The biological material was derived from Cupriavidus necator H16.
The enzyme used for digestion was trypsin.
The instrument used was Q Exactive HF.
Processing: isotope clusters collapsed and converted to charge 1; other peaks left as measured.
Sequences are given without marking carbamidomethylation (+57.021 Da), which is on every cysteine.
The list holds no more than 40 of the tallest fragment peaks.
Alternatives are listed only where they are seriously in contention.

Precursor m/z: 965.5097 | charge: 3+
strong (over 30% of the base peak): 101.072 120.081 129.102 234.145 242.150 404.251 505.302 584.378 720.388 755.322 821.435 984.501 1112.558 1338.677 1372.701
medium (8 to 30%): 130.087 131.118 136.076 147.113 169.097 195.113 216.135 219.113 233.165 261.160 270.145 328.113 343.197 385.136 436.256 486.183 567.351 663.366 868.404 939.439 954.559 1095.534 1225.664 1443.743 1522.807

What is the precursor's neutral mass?
The value is 2893.507 Da, the product of (m/z − 1.00728) and 3.

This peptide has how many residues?
It contains 28 residues.

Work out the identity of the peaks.
m/z 147.113: y1
m/z 234.145: y2
m/z 404.251: y4
m/z 505.302: y5
m/z 663.366: y7
m/z 720.388: y8
m/z 821.435: y9
m/z 984.501: y10
m/z 1112.558: y11
m/z 1372.701: y13
m/z 1443.743: y14
m/z 584.378: b5
m/z 954.559: b9
m/z 1338.677: b13
m/z 1522.807: b15
m/z 129.102: y1-H2O
m/z 130.087: y1-NH3
m/z 216.135: y2-H2O
m/z 1095.534: y11-NH3
m/z 567.351: b5-NH3
m/z 169.097: int. PA
m/z 219.113: int. AF
m/z 233.165: int. FL-CO
m/z 242.150: int. LQ
m/z 261.160: int. FL
m/z 270.145: int. PAT
m/z 328.113: int. PDD
m/z 343.197: int. TLQ
m/z 385.136: int. GPDD
m/z 101.072: Q immonium
m/z 120.081: F immonium
m/z 136.076: Y immonium

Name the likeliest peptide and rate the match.
KLTLQPATTGPDDIAFLQYTGGTTGISK - secure

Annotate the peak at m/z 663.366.
The annotation at m/z 663.366 is y7, which stands for the last 7 residues (GTTGISK), charge 1+.

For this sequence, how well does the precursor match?
The computed m/z is 965.5097; the error is therefore 0.0 ppm.